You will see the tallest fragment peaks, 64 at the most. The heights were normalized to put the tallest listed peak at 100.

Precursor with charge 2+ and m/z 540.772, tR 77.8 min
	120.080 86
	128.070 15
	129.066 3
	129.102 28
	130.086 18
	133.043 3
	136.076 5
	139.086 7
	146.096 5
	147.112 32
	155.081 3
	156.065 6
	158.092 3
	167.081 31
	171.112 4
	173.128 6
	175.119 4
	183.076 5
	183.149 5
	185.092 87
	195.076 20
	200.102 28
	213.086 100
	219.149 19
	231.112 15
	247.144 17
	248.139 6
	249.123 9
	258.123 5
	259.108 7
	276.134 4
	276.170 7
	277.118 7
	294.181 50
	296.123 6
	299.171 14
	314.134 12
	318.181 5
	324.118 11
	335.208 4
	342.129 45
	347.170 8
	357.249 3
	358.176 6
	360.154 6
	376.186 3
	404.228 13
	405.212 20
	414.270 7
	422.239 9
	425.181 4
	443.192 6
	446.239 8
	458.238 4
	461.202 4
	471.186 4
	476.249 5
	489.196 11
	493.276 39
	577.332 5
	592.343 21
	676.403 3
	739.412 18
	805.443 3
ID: [+26.0157]-EGEFVAQFK (confidence 0.90)
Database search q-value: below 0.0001; From protein: Proliferation-associated protein 2G4 (PA2G4, Q9UQ80); Neutral mass: 1079.529 Da; Residues whose order the peaks leave open: none
Peak identities: 213.086 is b2, 185.092 is a2, 120.080 is imm(F), 294.181 is y2, 342.129 is b3, 493.276 is y4, 147.112 is y1, 129.102 is y1-H2O, 200.102 is int(AQ), 592.343 is y5, 195.076 is b2-H2O, 405.212 is y3-NH3, 739.412 is y6, 130.086 is y1-NH3, 247.144 is y4++, 128.070 is a1, 299.171 is int(VAQ), 404.228 is y3-H2O, 314.134 is a3, 489.196 is b4, 324.118 is b3-H2O, 249.123 is int(EF-CO), 422.239 is y3, 446.239 is int(FVAQ), 347.170 is int(AQF), 259.108 is int(EF-H2O), 277.118 is int(EF), 276.170 is y2-H2O, 248.139 is int(QF-CO), 156.065 is b1, 358.176 is int(EFV-H2O), 318.181 is int(FVA), 476.249 is y4-NH3, 171.112 is int(VA), 461.202 is a4, 276.134 is int(QF), 471.186 is b4-H2O, 376.186 is int(EFV)

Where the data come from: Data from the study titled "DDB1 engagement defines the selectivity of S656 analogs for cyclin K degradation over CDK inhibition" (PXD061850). Organism of origin: Homo sapiens. Conditions of this sample: strain: OCI-AML5; material: cells. Proteins were cut into peptides with trypsin. Measured on Q Exactive HF (HCD).